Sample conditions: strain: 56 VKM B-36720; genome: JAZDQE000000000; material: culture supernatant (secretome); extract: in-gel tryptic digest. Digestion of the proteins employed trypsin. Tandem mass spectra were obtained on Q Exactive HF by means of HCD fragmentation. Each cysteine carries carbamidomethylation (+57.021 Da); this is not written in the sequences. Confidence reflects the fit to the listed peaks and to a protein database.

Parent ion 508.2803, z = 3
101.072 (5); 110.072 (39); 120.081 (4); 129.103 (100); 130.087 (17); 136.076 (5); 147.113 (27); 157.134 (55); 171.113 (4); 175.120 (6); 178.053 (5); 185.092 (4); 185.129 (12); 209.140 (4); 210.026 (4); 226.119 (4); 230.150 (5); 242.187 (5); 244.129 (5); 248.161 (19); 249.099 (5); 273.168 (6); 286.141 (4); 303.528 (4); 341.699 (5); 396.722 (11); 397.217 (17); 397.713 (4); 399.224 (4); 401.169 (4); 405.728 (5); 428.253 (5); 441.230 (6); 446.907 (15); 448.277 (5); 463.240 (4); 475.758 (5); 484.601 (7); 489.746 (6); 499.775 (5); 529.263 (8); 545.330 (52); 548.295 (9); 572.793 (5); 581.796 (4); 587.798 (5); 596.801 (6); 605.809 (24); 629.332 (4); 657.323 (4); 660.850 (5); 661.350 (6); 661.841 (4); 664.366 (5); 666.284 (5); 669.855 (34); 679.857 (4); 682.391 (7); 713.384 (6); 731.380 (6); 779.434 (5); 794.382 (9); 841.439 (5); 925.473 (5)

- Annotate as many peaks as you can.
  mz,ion
147.113,y1 +K
248.161,y2 +T
448.277,y4 +SI
545.330,y5 +P
273.168,y5²⁺
682.391,y6 +H
341.699,y6²⁺
405.728,y7²⁺ +Q
925.473,y8 +D
463.240,y8²⁺
548.295,y10²⁺ +GL
605.809,y11²⁺ +D
669.855,y12²⁺ +K
446.907,y12³⁺
484.601,y13³⁺ +L
185.129,b2 +AL
428.253,b4 +KD
713.384,b7 +GLD
841.439,b8 +Q
581.796,b11²⁺ +HPS
129.103,y1-H2O
130.087,y1-NH3
230.150,y2-H2O
396.722,y7-H2O²⁺
397.217,y7-NH3²⁺
596.801,y11-H2O²⁺
660.850,y12-H2O²⁺
572.793,b11-H2O²⁺
629.332,b12-H2O²⁺
679.857,b13-H2O²⁺
157.134,a2
171.113,internal GL
185.092,internal PS
242.187,internal LK
244.129,internal KD
286.141,internal DGL
399.224,internal PSIT
401.169,internal DGLD
101.072,Imm-Q
110.072,Imm-H
661.350,y12-H2O²⁺ iso1

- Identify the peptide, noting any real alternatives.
  ALKDGLDQHPSITK
Estimated confidence: very strong